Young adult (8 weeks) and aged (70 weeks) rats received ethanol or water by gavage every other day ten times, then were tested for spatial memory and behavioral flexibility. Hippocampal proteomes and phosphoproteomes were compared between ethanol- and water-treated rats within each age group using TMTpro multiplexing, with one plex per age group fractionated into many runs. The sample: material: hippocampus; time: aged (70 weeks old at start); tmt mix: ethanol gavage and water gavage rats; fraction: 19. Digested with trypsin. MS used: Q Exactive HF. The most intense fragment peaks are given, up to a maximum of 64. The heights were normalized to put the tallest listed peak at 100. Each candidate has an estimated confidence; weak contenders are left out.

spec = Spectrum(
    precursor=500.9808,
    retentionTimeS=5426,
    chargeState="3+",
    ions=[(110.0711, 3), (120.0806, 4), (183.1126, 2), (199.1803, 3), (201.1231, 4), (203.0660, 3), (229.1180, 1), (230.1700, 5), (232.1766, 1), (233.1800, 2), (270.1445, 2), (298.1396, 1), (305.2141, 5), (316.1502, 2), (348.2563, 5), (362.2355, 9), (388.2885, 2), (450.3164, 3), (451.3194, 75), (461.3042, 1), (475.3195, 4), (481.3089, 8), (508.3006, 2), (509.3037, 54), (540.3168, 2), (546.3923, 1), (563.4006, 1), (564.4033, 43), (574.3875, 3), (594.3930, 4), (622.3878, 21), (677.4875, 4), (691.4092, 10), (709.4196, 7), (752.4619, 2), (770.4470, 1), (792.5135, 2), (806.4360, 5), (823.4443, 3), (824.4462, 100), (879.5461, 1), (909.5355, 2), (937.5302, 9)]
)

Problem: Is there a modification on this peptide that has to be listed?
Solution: Yes. The peptide carries the following: a TMTpro tag on the N-terminus and a TMTpro tag on K8.

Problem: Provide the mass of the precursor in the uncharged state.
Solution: Subtract 1.00728 from the m/z and multiply the result by 3: 1499.921 Da.

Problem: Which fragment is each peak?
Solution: 120.0806 is F immonium | 183.1126 is int LS-H2O | 201.1231 is int LS | 203.0660 is int SD | 229.1180 is int DL | 298.1396 is int LSD-H2O | 305.2141 is tag ion | 316.1502 is int LSD | 362.2355 is b1 | 451.3194 is y1 | 481.3089 is a2 | 509.3037 is b2 | 546.3923 is y2-H2O | 564.4033 is y2 | 594.3930 is a3 | 622.3878 is b3 | 677.4875 is y3 | 691.4092 is b4-H2O | 709.4196 is b4 | 792.5135 is y4 | 806.4360 is b5-H2O | 824.4462 is b5 | 879.5461 is y5 | 909.5355 is a6 | 937.5302 is b6

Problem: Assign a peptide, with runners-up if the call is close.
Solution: [+304.2071]-GFLSDLLK[+304.2071] - 99%

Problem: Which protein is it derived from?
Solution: Calretinin (Calb2, P47728), residues 134 to 141.

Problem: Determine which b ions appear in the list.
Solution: b1, b2, b3, b4, b5 and b6.